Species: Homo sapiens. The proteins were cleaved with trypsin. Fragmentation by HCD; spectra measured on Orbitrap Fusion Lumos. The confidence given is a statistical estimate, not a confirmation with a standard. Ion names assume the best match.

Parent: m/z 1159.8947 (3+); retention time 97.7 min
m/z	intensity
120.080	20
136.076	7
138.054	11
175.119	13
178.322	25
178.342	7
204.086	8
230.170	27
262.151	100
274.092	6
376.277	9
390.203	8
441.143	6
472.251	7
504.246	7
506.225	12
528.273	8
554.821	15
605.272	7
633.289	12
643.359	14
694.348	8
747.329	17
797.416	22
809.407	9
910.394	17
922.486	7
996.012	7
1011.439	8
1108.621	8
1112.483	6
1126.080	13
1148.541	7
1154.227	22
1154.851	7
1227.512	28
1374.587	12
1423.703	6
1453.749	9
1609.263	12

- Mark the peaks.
  175.119 [y1]; 262.151 [y2]; 694.348 [y6]; 1108.621 [y8]; 554.821 [y8 2+]; 1453.749 [y11]; 922.486 [y14 2+]; 996.012 [y15 2+]; 1126.080 [y17 2+]; 390.203 [b1]; 504.246 [b2]; 633.289 [b3]; 747.329 [b4]; 910.394 [b5]; 1011.439 [b6]; 1112.483 [b7]; 1227.512 [b8]; 1374.587 [b9]; 1154.227 [precursor-NH3 3+]; 120.080 [immonium F]; 136.076 [immonium Y]; 230.170 [tag ion]

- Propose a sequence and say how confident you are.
  [TMT6plex]-C[Carbamidomethyl]NENYTTDFIFNLYSEEGK[TMT6plex]GIFDSR
ID confidence: almost certain

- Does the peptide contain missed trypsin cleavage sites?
  Total missed: 1 (after K19).

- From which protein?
  ATP-dependent 6-phosphofructokinase, muscle type (PFKM, P08237), residues 631 to 655.